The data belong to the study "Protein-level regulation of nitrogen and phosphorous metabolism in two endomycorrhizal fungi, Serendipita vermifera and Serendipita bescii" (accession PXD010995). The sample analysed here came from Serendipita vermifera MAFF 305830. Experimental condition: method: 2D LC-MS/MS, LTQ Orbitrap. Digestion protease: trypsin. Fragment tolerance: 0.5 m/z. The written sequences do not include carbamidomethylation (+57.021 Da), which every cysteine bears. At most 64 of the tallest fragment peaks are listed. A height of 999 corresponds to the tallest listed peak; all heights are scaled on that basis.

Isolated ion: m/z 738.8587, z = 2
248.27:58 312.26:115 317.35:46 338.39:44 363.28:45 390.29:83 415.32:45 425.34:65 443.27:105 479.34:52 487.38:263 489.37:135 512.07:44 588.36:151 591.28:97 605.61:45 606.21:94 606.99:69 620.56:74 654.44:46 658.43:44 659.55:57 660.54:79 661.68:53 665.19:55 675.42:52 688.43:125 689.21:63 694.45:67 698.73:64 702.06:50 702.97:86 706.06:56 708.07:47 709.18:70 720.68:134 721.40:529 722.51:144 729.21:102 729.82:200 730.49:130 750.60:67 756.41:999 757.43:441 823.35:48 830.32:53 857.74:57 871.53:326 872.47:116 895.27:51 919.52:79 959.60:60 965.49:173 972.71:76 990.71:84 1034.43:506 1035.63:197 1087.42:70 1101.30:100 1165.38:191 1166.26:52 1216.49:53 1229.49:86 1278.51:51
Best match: TPLMYDPTAPAGSR
Confidence: 0.99
Close rivals: -
Error: -3.4 ppm
Explained intensity: 63%
Bonds covered: 10 of 13
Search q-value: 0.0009
Source protein: Glyoxal oxidase (M408DRAFT_247392, A0A0C2X3N1)
Species: Serendipita vermifera
Observed mass: 1475.703 Da
Peaks accounted for:
m/z 756.41: y8
m/z 721.40: b6
m/z 1034.43: y10
m/z 757.43: y8+i
m/z 871.53: y9
m/z 487.38: y5
m/z 729.82: parent-H2O^2
m/z 1165.38: y11
m/z 588.36: b5-H2O
m/z 722.51: b6+i
m/z 688.43: y13^2
m/z 872.47: y9+i
m/z 312.26: b3
m/z 443.27: b4
m/z 606.21: b5
m/z 990.71: b9
m/z 390.29: y4
m/z 919.52: b8
m/z 1087.42: b10
m/z 425.34: b4-H2O
m/z 659.55: y7
m/z 1166.26: y11+i
m/z 1278.51: y12
m/z 415.32: a4